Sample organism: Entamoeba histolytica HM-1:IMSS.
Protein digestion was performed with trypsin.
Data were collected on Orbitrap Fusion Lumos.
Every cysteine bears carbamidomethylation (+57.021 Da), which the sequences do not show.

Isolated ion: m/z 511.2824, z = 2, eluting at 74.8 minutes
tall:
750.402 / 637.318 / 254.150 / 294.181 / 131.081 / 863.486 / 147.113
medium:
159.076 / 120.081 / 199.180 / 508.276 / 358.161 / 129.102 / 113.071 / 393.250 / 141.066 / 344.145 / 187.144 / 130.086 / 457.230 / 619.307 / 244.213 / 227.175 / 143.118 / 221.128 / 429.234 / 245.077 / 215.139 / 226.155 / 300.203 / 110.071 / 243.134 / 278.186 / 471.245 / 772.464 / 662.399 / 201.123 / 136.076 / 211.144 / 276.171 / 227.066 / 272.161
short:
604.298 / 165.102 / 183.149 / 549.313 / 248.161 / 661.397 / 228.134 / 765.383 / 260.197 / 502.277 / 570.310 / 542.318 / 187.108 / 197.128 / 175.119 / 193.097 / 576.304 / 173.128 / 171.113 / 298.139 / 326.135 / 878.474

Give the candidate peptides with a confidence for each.
GTLLEDVFK (confidence 0.99)

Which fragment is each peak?
750.40 y6
637.32 y5
254.15 b3-H2O
294.18 y2
131.08 a2
863.49 y7
147.11 y1
159.08 b2
120.08 imm F
199.18 int LL-CO
508.28 y4
358.16 int LED
129.10 y1-H2O
393.25 y3
141.07 b2-H2O
344.15 int EDV
187.14 int TL-CO
130.09 y1-NH3
457.23 int LEDV
619.31 y5-H2O
227.18 int LL
245.08 int ED
215.14 int TL
243.13 int LE
471.25 int LLED
276.17 y2-H2O
227.07 int ED-H2O
272.16 b3
502.28 p-H2O++
197.13 int TL-H2O
326.14 int EDV-H2O

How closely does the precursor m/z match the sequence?
The error is +1.1 ppm relative to the theoretical m/z of 511.2819.

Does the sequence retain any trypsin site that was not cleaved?
No, none.

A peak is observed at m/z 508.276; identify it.
mz=508.276; ion=y4; description=the last 4 residues (DVFK), charge 1+